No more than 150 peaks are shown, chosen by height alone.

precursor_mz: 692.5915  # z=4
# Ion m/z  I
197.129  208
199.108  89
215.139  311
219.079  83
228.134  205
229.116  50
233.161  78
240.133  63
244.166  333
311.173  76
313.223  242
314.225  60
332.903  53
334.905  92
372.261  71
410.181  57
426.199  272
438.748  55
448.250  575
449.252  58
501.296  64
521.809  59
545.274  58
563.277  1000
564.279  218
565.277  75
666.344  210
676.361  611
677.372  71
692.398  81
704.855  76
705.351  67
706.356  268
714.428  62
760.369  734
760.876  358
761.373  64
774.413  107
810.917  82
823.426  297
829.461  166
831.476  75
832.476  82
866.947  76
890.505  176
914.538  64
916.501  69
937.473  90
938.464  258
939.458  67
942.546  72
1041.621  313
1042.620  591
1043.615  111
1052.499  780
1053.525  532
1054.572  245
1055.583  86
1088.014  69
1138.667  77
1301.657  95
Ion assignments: 448.250 y4, 563.277 y5, 676.361 y6, 823.426 y7, 938.464 y8, 1052.499 y9, 219.079 b2, 760.369 b14++, 197.129 int PV, 229.116 int ID, 311.173 int PVN, 426.199 int PVND, 449.252 y4 iso1, 564.279 y5 iso1, 565.277 y5 iso2, 760.876 b14++ iso1, 761.373 b14++ iso2
Assignment: AM[+15.9949]KFADGFLIHSGQPVNDFIDTATR
Confidence in the match: 90%
Formula: C123H187N33O38S
Precursor error: -2.4 ppm
Bonds covered: 8 of 24
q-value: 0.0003
Protein: Small ribosomal subunit protein uS3 (RPS3, P05750)
Order taken from the database: A1-M2, K3-Q14, P15-V16, T22-R25

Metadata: The material is from Saccharomyces cerevisiae. Experimental condition: material: whole cell lysate, affinity pulldown eluate; medium: YPD; time: mid-exponential phase. Proteolysis was carried out with trypsin. These spectra were measured on Q Exactive.